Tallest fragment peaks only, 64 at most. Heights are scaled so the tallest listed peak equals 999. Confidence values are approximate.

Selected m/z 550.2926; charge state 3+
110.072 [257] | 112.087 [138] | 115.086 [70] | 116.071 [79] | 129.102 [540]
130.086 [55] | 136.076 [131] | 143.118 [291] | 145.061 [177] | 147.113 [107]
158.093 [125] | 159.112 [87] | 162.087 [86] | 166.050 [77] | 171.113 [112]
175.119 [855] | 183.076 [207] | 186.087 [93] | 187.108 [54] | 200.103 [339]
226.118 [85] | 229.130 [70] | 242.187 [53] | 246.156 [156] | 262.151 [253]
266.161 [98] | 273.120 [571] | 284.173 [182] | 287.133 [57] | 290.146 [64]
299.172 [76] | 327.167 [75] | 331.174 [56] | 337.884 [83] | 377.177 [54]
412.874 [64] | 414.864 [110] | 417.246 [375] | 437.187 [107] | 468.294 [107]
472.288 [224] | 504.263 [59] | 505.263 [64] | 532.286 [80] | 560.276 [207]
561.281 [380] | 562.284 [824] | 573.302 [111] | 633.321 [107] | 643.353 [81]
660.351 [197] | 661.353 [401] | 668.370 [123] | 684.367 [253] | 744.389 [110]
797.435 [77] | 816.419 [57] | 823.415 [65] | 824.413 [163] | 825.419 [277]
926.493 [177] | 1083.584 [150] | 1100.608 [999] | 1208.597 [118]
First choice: AQIKPQGEEAEAIHK, probability 0.90
Formula: C71H117N21O24; Theoretical neutral mass: 1647.8580 Da; Error: -1.2 ppm; Share of listed intensity explained: 19%; Cleavages seen: 7 of 14; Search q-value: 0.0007; Residues the ladder does not order: A1-Q2, I3-K4, P5-E9, A12-I13
Explained peaks:
m/z 110.07: imm. H
m/z 129.10: y1-H2O
m/z 130.09: y1-NH3
m/z 147.11: y1
m/z 183.08: b2-NH3
m/z 200.10: b2
m/z 266.16: y2-H2O
m/z 284.17: y2
m/z 299.17: y5(2+)
m/z 468.29: y4
m/z 668.37: y6
m/z 1208.60: y11

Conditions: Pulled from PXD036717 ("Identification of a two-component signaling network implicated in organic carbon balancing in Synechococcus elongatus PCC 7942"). The sample is from Synechococcus elongatus PCC 7942 = FACHB-805. APEX2 proximity labeling with biotin phenol and H2O2, streptavidin enrichment, SDS-PAGE, in-gel trypsin digestion; nanoLC C18 with Easy-nLC 1000, Q Exactive, top-15 DDA with HCD. Conditions of this sample: strain: PCC 7942; material: cells; genotype: sucrose export strain (CscB-SPS); extract: streptavidin-enriched biotinylated proteins; comparison: ManS-APEX2 bait versus parent strain without fusion. Protease used: trypsin. Which instrument? Q Exactive. Processing: isotope clusters collapsed and converted to charge 1; other peaks left as measured.